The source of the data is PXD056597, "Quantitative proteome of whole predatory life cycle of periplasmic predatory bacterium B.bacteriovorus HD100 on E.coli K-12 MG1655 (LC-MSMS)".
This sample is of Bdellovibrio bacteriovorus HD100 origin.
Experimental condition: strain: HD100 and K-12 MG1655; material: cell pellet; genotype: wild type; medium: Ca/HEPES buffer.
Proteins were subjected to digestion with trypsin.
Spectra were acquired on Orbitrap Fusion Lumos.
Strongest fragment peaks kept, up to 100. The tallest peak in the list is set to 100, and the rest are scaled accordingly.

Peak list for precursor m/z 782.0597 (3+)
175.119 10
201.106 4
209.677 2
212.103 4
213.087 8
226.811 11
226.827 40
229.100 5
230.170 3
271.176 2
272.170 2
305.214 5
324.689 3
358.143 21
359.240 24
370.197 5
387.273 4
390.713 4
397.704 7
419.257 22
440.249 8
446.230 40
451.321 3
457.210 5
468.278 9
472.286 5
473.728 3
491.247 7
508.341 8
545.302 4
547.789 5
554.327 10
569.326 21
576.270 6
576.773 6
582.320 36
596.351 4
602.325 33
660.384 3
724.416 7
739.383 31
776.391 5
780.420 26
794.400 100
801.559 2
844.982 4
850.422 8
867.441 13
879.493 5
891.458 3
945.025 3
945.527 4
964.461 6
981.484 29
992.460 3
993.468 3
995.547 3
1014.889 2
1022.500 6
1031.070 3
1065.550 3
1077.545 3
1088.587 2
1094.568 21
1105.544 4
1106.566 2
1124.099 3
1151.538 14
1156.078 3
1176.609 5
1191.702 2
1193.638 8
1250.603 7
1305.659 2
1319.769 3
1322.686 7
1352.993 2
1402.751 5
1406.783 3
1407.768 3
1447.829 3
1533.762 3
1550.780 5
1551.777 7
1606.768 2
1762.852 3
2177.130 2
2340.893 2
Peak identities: 175.119 -> y1 | 359.240 -> y3 | 545.302 -> y5 | 602.325 -> y6 | 739.383 -> y7 | 370.197 -> y7(2+) | 867.441 -> y8 | 981.484 -> y9 | 491.247 -> y9(2+) | 1094.568 -> y10 | 547.789 -> y10(2+) | 1193.638 -> y11 | 1322.686 -> y12 | 1550.780 -> y14 | 1762.852 -> y16 | 419.257 -> b1 | 582.320 -> b2 | 794.400 -> b4 | 891.458 -> b5 | 1022.500 -> b6 | 1151.538 -> b7 | 1250.603 -> b8 | 993.468 -> b15(2+) | 271.176 -> y2-NH3 | 850.422 -> y8-NH3 | 964.461 -> y9-NH3 | 1077.545 -> y10-NH3 | 1176.609 -> y11-NH3 | 1305.659 -> y12-NH3 | 554.327 -> a2 | 776.391 -> p-NH3(3+) | 201.106 -> internal-PM-CO | 213.087 -> internal-PD | 229.100 -> internal-PM | 358.143 -> internal-PME | 457.210 -> internal-PMEV | 305.214 -> whole tag | 1551.777 -> y14+i
Putative IDs:
* (+304.21)-NYPDPMEVLNQHGADALR	near certain, 99%
Calculated monoisotopic mass: 2343.1602 Da; Matched intensity: 62%; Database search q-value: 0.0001; Source protein: Isoleucine--tRNA ligase (ileS, Q6MKX0); Protein's organism: Bdellovibrio bacteriovorus; Precursor neutral mass: 2343.157 Da; Stretches of unproven order: P3-D4, A14-D15, A16-L17
Apparently also in the isolation window: (+304.21)-YTPNVADATEAQIQQATK(+304.21)DSIPR, 4+, precursor 782.17. Ions: 272.170 -> y2 | 472.286 -> y4 | 569.326 -> b2 | 780.420 -> b4 | 879.493 -> b5 | 1065.550 -> b7 | 1191.702 -> y8